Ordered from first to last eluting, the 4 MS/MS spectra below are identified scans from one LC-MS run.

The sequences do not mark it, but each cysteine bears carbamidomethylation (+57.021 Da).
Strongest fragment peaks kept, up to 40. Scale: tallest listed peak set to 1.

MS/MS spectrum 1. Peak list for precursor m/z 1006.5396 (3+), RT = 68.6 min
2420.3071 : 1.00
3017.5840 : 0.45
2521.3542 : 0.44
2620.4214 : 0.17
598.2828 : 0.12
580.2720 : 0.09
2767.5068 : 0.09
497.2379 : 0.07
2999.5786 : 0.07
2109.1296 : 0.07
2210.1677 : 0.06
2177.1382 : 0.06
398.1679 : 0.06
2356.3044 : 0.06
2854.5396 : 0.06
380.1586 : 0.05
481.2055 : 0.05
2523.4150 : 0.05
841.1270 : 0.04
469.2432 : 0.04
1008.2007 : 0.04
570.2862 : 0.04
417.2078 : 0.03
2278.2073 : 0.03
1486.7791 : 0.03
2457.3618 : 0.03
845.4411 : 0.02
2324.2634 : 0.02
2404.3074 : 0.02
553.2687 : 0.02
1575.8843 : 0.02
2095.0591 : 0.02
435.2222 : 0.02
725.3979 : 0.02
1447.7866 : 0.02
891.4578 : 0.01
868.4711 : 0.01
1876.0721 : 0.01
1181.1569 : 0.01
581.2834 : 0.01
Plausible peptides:
1. YSFVTPLTSM(ox)VVTKPLGENTDVLHKPK	90%
Elemental formula: C137H221N33O41S
Calculated monoisotopic mass: 3016.5943 Da
Intensity explained: 84%
Cleavages seen: 9 of 26
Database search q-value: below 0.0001
Peak identities:
m/z 1447.7866: y(13)
m/z 1575.8843: y(14)
m/z 2109.1296: y(19)
m/z 2210.1677: y(20)
m/z 2420.3071: y(22)
m/z 2521.3542: y(23)
m/z 2620.4214: y(24)
m/z 2767.5068: y(25)
m/z 2854.5396: y(26)
m/z 398.1679: b(3)
m/z 497.2379: b(4)
m/z 598.2828: b(5)
m/z 2356.3044: y(22)-CH4SO
m/z 2457.3618: y(23)-CH4SO
m/z 380.1586: b(3)-H2O
m/z 580.2720: b(5)-H2O
m/z 891.4578: b(8)-H2O
m/z 469.2432: a(4)
m/z 570.2862: a(5)
m/z 3017.5840: parent
m/z 435.2222: int SFVT

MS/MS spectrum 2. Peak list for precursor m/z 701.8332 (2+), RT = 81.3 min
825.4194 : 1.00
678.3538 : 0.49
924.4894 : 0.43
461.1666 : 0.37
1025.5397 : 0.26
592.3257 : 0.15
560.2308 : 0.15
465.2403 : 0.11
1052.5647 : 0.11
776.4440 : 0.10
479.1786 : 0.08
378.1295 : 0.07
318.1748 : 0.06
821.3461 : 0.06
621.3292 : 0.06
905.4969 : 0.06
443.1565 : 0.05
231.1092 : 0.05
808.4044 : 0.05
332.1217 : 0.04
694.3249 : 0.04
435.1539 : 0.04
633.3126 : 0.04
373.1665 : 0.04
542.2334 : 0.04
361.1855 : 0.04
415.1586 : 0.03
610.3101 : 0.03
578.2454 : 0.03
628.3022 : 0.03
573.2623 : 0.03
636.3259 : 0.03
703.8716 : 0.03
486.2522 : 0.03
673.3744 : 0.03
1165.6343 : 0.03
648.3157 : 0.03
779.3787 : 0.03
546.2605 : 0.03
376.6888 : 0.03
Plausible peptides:
1. DDFTVFGGVFGNK	99%
Elemental formula: C65H91N15O20
Calculated monoisotopic mass: 1401.6565 Da
Intensity explained: 74%
Cleavages seen: 7 of 12
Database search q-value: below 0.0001
Peak identities:
m/z 318.1748: y(3)
m/z 465.2403: y(4)
m/z 621.3292: y(6)
m/z 678.3538: y(7)
m/z 825.4194: y(8)
m/z 924.4894: y(9)
m/z 1025.5397: y(10)
m/z 378.1295: b(3)
m/z 479.1786: b(4)
m/z 578.2454: b(5)
m/z 808.4044: y(8)-NH3
m/z 461.1666: b(4)-H2O
m/z 560.2308: b(5)-H2O
m/z 821.3461: b(8)-H2O
m/z 361.1855: int VFGG

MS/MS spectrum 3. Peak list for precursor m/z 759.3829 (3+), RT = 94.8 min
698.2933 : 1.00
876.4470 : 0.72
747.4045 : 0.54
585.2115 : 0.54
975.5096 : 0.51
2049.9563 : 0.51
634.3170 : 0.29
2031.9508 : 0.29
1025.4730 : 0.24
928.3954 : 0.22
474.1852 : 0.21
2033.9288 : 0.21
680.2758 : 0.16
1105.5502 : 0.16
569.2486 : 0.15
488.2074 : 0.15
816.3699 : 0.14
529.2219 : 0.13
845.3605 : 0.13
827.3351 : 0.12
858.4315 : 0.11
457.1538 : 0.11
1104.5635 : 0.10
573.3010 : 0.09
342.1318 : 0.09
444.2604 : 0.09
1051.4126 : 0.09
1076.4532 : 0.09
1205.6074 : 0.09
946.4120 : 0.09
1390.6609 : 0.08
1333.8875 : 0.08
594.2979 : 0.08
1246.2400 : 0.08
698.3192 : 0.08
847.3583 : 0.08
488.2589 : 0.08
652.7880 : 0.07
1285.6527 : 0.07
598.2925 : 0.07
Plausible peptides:
1. LIPEDDQIFTEVELNMLEK	90%
Elemental formula: C101H162N22O35S
Calculated monoisotopic mass: 2275.1294 Da
Intensity explained: 64%
Cleavages seen: 7 of 18
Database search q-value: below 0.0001
Peak identities:
m/z 634.3170: y(5)
m/z 747.4045: y(6)
m/z 876.4470: y(7)
m/z 975.5096: y(8)
m/z 488.2589: y(8) 2+
m/z 1104.5635: y(9)
m/z 1205.6074: y(10)
m/z 2049.9563: y(17)
m/z 1025.4730: y(17) 2+
m/z 858.4315: y(7)-H2O
m/z 594.2979: y(10)-H2O 2+
m/z 2031.9508: y(17)-H2O
m/z 457.1538: int PEDD
m/z 585.2115: int PEDDQ
m/z 698.2933: int PEDDQI

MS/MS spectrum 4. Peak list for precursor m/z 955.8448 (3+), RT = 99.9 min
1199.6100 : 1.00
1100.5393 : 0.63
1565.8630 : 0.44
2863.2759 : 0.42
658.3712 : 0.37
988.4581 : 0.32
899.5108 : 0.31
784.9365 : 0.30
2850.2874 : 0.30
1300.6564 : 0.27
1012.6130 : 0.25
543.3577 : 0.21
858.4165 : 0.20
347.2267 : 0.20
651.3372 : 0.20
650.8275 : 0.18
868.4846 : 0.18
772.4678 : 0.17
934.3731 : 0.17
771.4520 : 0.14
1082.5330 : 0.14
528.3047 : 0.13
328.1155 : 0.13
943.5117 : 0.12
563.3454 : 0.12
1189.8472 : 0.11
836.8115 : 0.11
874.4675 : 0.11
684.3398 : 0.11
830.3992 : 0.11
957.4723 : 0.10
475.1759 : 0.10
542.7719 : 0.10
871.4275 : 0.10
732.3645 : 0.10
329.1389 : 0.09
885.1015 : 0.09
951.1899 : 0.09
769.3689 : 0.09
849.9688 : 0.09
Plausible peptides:
1. QTEASIDIEIVTPDDIILQLDPVSLK	90%
Elemental formula: C127H213N29O45
Calculated monoisotopic mass: 2864.5270 Da
Intensity explained: 48%
Cleavages seen: 10 of 25
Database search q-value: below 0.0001
Peak identities:
m/z 347.2267: y(3)
m/z 658.3712: y(6)
m/z 771.4520: y(7)
m/z 899.5108: y(8)
m/z 1012.6130: y(9)
m/z 563.3454: y(10) 2+
m/z 1565.8630: y(14)
m/z 858.4165: b(8)
m/z 1100.5393: b(10)
m/z 1199.6100: b(11)
m/z 1300.6564: b(12)
m/z 1082.5330: b(10)-H2O

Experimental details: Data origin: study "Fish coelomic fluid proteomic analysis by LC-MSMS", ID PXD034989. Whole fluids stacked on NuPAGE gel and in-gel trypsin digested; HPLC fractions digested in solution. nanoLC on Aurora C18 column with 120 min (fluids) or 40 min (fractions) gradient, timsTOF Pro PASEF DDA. The peptides come from proteins digested with trypsin. Acquisition instrument: timsTOF Pro.